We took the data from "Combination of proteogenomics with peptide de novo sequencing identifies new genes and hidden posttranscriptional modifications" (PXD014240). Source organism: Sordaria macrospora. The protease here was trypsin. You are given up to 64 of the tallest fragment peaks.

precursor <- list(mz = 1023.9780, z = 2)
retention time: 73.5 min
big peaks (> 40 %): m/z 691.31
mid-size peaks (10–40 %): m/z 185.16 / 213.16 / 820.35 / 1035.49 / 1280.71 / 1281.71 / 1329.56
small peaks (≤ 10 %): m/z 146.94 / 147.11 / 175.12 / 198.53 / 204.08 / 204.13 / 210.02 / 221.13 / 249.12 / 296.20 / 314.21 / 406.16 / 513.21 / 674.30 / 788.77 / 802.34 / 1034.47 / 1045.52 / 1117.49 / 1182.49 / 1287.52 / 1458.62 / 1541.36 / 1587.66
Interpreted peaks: 147.11 [y1], 204.13 [y2], 691.31 [y6], 820.35 [y7], 1034.47 [y9], 213.16 [b2], 314.21 [b3], 802.34 [y7-H2O], 296.20 [b3-H2O], 185.16 [a2], 221.13 [internal TF-CO], 249.12 [internal TF], 406.16 [internal FEE]
Peptide call: VLTFEEFM[Oxidation]TIEPC[Carbamidomethyl]TEGK
Probability correct: 90%
Mods: oxidation on M8 and carbamidomethylation on C13 | Error: +4.3 ppm | Share of listed intensity explained: 60% | Source protein: Diploid state maintenance protein chpA (SMACR_02818, A0A8S8ZYZ9) | Protein positions: 46-62 | Precursor neutral mass: 2045.941 Da | Stretches of unproven order: V1-L2, F4-M8, T9-I10, P12-E15